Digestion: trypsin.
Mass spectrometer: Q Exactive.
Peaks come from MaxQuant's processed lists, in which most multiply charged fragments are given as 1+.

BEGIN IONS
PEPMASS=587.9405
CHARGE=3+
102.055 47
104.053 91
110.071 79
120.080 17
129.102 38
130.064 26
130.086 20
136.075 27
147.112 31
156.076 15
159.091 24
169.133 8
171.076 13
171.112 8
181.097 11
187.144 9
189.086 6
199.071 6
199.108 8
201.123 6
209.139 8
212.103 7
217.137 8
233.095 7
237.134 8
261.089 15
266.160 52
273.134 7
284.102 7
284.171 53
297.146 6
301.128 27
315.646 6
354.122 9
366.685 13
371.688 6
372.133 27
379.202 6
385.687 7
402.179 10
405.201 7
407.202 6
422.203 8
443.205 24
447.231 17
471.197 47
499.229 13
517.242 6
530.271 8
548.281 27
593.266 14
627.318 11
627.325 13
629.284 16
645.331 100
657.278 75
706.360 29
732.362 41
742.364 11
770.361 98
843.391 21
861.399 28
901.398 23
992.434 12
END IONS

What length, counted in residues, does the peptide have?
The peptide has 14 residues.

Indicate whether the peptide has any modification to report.
Yep: oxidation on M1.

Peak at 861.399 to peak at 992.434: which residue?
For a gap of 131.035, the match is methionine (M), with residue mass 131.040.

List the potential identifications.
M(+15.99)SHVWLMESPTYHK, probability 99%

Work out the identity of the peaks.
645.331  y5
770.361  b6
104.053  Imm-M
110.071  Imm-H
657.278  b5
284.171  y2
266.160  y2-H2O
102.055  Imm-E
471.197  b4
732.362  y6
129.102  y1-H2O
147.112  y1
706.360  b6-CH4SO
861.399  y7
548.281  y4
372.133  b3
301.128  int(YH)
136.075  Imm-Y
159.091  Imm-W
443.205  a4
901.398  b7
843.391  y7-H2O
130.086  y1-NH3
447.231  y3
629.284  a5
261.089  int(ME)
171.076  b2-CH4SO
366.685  y6++
627.325  y5-H2O
499.229  int(PTYH)
992.434  y8
181.097  int(PT-H2O)
742.364  a6
354.122  b3-H2O
422.203  y7-H2O++
530.271  y4-H2O
209.139  int(HV-CO)
171.112  int(PT-CO)
199.108  int(PT)
237.134  int(HV)
385.687  b6++
233.095  int(ME-CO)
273.134  int(YH-CO)
407.202  b4-CH4SO

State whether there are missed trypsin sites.
It has none.